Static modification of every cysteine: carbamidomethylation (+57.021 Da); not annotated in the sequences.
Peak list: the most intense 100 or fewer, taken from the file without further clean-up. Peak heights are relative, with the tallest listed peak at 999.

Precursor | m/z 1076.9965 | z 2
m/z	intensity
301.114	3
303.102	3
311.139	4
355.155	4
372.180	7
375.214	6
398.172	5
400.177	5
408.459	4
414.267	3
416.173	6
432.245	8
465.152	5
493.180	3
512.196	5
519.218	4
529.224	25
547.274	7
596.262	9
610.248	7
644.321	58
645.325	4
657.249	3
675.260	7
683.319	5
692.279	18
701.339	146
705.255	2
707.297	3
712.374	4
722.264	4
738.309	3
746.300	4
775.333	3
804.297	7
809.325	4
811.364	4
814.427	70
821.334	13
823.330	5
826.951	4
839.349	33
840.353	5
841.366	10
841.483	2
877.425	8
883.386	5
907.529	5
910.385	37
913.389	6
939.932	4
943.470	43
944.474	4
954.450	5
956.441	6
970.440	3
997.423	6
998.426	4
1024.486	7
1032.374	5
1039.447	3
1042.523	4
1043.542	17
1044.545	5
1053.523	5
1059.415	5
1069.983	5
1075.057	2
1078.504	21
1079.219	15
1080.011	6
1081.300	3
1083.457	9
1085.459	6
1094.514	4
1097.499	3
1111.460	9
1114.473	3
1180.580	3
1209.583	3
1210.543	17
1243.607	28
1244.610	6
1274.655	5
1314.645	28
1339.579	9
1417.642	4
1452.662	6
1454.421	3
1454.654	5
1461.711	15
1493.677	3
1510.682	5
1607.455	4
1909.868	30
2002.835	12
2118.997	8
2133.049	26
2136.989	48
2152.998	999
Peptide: DQGVEYFASNVELGPN[Deamidated]GVEK (fair, 80%)
Measured neutral mass: 2151.978 Da
Assignments: 301.114 [b3], 375.214 [y3], 400.177 [b4], 432.245 [y4], 512.196 [b5-NH3], 529.224 [b5], 547.274 [y5], 644.321 [y6], 645.325 [y6 M+1], 675.260 [b6-NH3], 683.319 [y7-H2O], 692.279 [b6], 701.339 [y7], 814.427 [y8], 821.334 [b7-H2O], 839.349 [b7], 840.353 [b7 M+1], 877.425 [y16^2+], 910.385 [b8], 943.470 [y9], 944.474 [y9 M+1], 997.423 [b9], 998.426 [b9 M+1], 1042.523 [y10], 1111.460 [b10], 1210.543 [b11], 1243.607 [y12], 1244.610 [y12 M+1], 1314.645 [y13], 1339.579 [b12], 1452.662 [b13], 1461.711 [y14], 2152.998 [p]

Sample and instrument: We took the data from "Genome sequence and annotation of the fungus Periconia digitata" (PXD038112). The sample was taken from Periconia digitata. Cleaved with trypsin. Instrument | timsTOF Pro.